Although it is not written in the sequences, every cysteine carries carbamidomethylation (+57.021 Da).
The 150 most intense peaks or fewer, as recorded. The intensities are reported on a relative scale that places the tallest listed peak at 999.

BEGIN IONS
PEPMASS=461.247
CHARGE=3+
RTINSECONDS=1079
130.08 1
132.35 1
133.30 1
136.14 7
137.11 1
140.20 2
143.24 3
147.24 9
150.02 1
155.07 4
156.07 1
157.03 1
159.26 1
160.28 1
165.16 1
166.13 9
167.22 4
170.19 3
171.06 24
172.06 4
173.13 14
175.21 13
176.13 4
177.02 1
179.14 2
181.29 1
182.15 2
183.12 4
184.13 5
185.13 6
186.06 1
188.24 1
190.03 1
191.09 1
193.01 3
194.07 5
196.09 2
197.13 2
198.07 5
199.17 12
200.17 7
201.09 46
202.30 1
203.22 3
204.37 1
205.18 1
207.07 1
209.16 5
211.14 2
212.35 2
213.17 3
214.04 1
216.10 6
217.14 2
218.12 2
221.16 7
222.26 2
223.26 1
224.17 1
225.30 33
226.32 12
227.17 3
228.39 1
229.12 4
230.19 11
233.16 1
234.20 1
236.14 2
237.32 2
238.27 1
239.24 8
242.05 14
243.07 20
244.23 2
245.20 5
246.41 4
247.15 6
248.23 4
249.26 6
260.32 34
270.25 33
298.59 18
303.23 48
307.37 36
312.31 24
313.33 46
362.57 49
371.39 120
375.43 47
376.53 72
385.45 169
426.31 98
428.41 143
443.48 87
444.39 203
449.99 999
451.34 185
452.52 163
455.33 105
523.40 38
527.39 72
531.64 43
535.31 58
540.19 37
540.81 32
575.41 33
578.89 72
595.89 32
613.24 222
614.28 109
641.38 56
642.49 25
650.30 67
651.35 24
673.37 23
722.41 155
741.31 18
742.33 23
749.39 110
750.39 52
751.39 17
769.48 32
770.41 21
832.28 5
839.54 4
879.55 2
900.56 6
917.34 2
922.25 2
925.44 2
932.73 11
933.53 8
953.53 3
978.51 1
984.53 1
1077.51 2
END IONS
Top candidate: KAILTNQYM[+15.9949]QR - confident, 99%
Mods: oxidation on M9
Monoisotopic mass: 1380.7184 Da
Explained intensity: 53%
Bonds covered: 7 of 10
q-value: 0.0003
Precursor neutral mass: 1380.719 Da
Order not shown by the fragments: K1-I3, Q10-R11
Labelled peaks: y3 (449.99) | y4 (613.24) | b7(2+) (385.45) | y6(2+) (428.41) | y5(2+) (371.39) | y4+i (614.28) | parent-H2O(3+) (455.33) | b4 (426.31) | b5 (527.39) | y8(2+) (535.31) | b6 (641.38) | y2 (303.23) | b3 (313.33) | b9(2+) (540.19) | b7 (769.48) | b6+i (642.49) | b6-H2O(2+) (312.31) | b7+i (770.41)

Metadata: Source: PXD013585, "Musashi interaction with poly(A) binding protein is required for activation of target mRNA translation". Species: Xenopus laevis. Sample details: material: oocytes; extract: glutathione pull-down, in-gel tryptic digest. The peptides come from proteins digested with trypsin. MS used: LTQ Orbitrap Velos. Low-resolution MS/MS; allow 0.5 m/z on fragment masses.